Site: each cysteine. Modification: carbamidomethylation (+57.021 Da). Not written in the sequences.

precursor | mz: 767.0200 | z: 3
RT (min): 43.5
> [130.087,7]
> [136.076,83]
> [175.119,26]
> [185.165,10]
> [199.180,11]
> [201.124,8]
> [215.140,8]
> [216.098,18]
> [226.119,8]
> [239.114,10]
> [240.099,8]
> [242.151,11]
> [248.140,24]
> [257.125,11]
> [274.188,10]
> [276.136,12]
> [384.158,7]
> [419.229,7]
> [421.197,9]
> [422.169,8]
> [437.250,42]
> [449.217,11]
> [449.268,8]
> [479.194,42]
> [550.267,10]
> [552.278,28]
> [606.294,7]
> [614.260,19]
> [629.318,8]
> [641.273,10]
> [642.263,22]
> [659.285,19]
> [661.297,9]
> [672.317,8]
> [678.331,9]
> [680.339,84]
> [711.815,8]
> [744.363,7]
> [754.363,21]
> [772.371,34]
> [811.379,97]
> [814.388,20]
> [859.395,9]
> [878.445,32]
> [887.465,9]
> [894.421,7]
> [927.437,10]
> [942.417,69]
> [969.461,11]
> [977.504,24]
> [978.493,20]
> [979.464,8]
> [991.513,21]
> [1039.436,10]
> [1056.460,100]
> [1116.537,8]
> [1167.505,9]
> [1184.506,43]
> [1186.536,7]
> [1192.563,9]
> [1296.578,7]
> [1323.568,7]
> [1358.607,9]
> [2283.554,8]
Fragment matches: [(175.119, "y1 +R"), (274.188, "y2 +V"), (437.250, "y3 +Y"), (552.278, "y4 +D"), (680.339, "y5 +Q"), (811.379, "y6 +M"), (942.417, "y7 +M"), (1056.460, "y8 +N"), (1184.506, "y9 +Q"), (276.136, "b2 +QF"), (659.285, "b5 +YGY"), (772.371, "b6 +L"), (859.395, "b7 +S"), (1039.436, "y8-NH3"), (1167.505, "y9-NH3"), (711.815, "y11-H2O++"), (422.169, "b3-NH3"), (479.194, "b4-NH3"), (641.273, "b5-H2O"), (642.263, "b5-NH3"), (754.363, "b6-H2O"), (969.461, "b8-H2O"), (248.140, "a2"), (201.124, "internal LS"), (216.098, "internal SQ"), (257.125, "internal QQ"), (384.158, "internal YGY"), (136.076, "imm Y")]
Proposed sequence: QFYGYLSQQQNMMQDYVR, probable
Modifications: none; Calculated mass: 2298.0198 Da; Precursor mass error: +8.0 ppm; Cleavages seen: 13 of 17; Protein match: Histone-arginine methyltransferase CARM1 (CARM1, Q86X55); Protein's organism: Homo sapiens; Order not fixed by the main ion series: Q1-F2, Y3-Y5

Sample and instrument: The biological source of the sample is Homo sapiens. Peptides were fragmented with HCD.